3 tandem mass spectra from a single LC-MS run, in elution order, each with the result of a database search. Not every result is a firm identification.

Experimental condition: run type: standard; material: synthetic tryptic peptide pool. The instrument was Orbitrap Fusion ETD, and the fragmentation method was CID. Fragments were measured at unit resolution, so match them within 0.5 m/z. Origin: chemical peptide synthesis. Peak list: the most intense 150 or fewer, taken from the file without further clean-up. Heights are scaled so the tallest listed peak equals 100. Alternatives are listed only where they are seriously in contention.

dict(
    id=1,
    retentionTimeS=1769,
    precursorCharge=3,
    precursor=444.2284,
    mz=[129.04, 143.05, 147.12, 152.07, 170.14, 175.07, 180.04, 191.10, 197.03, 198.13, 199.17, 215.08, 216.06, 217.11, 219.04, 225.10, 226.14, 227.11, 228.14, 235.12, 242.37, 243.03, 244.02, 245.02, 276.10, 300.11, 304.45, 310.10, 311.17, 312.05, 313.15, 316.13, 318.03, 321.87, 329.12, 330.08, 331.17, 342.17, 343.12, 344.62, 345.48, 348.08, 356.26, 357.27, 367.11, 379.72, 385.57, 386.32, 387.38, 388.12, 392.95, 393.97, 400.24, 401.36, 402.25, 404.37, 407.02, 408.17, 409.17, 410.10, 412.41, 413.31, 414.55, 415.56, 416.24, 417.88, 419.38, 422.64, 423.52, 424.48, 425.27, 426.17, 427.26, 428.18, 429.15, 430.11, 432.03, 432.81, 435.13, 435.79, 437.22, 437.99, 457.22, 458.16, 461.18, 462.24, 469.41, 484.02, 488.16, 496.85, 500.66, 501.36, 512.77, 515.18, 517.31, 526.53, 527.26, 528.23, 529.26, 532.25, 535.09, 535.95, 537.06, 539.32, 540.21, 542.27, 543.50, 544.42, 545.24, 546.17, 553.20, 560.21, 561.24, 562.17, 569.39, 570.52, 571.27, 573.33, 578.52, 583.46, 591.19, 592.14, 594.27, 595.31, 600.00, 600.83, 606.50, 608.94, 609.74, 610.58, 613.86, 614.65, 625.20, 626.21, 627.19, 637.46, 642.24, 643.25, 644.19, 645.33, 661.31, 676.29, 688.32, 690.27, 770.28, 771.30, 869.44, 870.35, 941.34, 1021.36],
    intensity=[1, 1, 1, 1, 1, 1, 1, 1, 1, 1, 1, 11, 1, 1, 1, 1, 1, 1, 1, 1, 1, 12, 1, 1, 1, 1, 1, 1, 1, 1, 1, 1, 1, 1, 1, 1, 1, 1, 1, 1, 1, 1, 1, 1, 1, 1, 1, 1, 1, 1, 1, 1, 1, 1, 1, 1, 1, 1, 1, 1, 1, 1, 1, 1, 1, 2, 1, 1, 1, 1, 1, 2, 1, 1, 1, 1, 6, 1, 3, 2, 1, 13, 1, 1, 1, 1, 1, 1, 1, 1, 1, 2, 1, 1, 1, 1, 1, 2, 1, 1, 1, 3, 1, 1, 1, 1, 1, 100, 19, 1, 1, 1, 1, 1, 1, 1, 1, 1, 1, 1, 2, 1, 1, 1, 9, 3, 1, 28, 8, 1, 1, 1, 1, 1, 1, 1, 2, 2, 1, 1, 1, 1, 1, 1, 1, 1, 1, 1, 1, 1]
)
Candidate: LESMVKN(deam)AFYK
P(correct): 0.90
Modifications: deamidation on N7
Labelled peaks: 544.42 -> y9++, 608.94 -> y10++, 243.03 -> b2+, 437.99 -> b8++, 535.95 -> y9-H2O++, 215.08 -> a2+

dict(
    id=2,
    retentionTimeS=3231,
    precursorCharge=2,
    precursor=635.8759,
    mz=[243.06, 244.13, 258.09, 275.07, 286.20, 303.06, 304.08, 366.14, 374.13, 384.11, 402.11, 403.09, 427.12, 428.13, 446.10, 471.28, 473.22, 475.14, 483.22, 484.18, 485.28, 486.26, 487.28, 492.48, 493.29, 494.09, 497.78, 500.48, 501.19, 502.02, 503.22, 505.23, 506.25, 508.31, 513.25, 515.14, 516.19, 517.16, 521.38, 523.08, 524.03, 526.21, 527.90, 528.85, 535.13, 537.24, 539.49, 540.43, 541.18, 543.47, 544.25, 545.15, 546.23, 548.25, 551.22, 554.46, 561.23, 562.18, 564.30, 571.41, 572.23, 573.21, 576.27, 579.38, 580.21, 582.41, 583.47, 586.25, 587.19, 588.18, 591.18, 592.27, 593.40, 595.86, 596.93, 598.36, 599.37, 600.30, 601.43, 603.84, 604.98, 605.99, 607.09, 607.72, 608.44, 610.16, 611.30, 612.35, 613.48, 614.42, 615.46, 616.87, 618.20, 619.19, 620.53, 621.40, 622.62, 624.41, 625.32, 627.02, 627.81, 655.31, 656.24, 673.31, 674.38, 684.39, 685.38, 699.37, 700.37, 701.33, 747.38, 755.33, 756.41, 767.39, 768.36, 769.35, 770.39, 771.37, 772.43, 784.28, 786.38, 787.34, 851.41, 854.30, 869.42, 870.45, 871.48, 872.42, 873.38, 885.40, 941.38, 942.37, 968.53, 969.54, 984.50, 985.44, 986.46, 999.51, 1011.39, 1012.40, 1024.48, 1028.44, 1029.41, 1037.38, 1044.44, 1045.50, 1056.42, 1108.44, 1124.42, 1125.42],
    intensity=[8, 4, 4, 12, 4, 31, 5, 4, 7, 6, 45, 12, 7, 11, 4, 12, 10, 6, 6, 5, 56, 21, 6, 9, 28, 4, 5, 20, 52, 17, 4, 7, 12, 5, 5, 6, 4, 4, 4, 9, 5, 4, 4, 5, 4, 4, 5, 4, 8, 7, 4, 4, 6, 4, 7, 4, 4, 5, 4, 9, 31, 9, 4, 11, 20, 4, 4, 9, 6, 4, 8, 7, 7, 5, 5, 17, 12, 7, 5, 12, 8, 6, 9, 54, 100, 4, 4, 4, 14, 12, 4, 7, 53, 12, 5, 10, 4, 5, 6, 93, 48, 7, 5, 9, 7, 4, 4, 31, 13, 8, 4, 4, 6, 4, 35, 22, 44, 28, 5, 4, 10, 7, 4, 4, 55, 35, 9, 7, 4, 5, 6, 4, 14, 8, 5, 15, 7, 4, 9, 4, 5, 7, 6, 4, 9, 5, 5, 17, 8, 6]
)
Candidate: (+26)-EFVVATLPQLK
P(correct): 0.70
Labelled peaks: 485.28 -> y4+, 598.36 -> y5+, 699.37 -> y6+, 770.39 -> y7+, 869.42 -> y8+, 968.53 -> y9+, 303.06 -> b2+, 402.11 -> b3+, 501.19 -> b4+, 572.23 -> b5+, 673.31 -> b6+, 786.38 -> b7+, 1011.39 -> b9+, 1124.42 -> b10+, 243.06 -> y2-NH3+, 384.11 -> b3-H2O+, 483.22 -> b4-H2O+, 655.31 -> b6-H2O+, 768.36 -> b7-H2O+, 275.07 -> a2+, 374.13 -> a3+, 473.22 -> a4+, 627.02 -> p-H2O++, 403.09 -> b3+ isotope, 486.26 -> y4+ isotope, 502.02 -> b4+ isotope, 573.21 -> b5+ isotope, 700.37 -> y6+ isotope, 769.35 -> b7-H2O+ isotope, 771.37 -> y7+ isotope, 870.45 -> y8+ isotope, 969.54 -> y9+ isotope, 1012.40 -> b9+ isotope, 1125.42 -> b10+ isotope

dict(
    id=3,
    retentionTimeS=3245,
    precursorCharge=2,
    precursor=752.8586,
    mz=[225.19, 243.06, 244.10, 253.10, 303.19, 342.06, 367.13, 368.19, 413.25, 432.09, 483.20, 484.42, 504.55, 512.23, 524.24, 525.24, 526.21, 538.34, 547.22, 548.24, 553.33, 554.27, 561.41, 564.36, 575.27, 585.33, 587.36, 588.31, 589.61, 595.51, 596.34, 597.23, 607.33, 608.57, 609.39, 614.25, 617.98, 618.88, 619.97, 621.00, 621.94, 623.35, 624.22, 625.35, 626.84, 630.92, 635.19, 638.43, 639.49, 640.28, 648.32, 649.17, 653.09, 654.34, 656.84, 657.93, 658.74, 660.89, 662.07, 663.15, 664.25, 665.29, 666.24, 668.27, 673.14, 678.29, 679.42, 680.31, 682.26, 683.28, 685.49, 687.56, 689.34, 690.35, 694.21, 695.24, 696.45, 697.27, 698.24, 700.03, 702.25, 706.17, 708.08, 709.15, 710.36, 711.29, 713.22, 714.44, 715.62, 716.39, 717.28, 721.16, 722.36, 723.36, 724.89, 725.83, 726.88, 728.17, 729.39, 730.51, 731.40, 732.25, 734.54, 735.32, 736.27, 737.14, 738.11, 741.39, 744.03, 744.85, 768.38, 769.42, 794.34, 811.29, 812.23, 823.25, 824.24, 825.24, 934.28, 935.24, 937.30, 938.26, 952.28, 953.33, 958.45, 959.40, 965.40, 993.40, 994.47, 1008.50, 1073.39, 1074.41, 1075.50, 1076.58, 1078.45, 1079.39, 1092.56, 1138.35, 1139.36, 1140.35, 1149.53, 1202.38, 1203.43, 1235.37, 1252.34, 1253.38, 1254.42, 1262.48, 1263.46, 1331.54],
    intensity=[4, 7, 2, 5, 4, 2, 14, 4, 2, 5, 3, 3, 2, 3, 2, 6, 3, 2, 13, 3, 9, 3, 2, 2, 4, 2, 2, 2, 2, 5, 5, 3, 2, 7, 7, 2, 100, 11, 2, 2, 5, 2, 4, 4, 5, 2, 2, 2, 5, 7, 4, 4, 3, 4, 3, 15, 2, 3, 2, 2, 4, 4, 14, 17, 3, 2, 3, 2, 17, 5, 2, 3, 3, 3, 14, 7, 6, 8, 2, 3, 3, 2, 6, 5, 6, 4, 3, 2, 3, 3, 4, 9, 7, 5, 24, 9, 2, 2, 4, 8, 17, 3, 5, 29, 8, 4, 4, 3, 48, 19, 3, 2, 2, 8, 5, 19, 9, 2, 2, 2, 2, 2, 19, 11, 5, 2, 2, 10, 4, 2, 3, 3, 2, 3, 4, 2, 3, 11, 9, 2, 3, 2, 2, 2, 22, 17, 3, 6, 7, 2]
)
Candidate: (+26)-LLNWEEFDEQR
P(correct): 0.85
Modifications: an acetaldehyde adduct on the N-terminus
Labelled peaks: 432.09 -> y3+, 547.22 -> y4+, 694.21 -> y5+, 823.25 -> y6+, 952.28 -> y7+, 1138.35 -> y8+, 1252.34 -> y9+, 253.10 -> b2+, 367.13 -> b3+, 553.33 -> b4+, 682.26 -> b5+, 811.29 -> b6+, 958.45 -> b7+, 1073.39 -> b8+, 1202.38 -> b9+, 934.28 -> y7-H2O+, 1235.37 -> y9-NH3+, 617.98 -> y9-H2O++, 664.25 -> b5-H2O+, 225.19 -> a2+, 525.24 -> a4+, 744.03 -> p-H2O++, 368.19 -> b3+ isotope, 548.24 -> y4+ isotope, 554.27 -> b4+ isotope, 695.24 -> y5+ isotope, 812.23 -> b6+ isotope, 824.24 -> y6+ isotope, 953.33 -> y7+ isotope, 959.40 -> b7+ isotope, 1074.41 -> b8+ isotope, 1139.36 -> y8+ isotope, 1203.43 -> b9+ isotope, 1253.38 -> y9+ isotope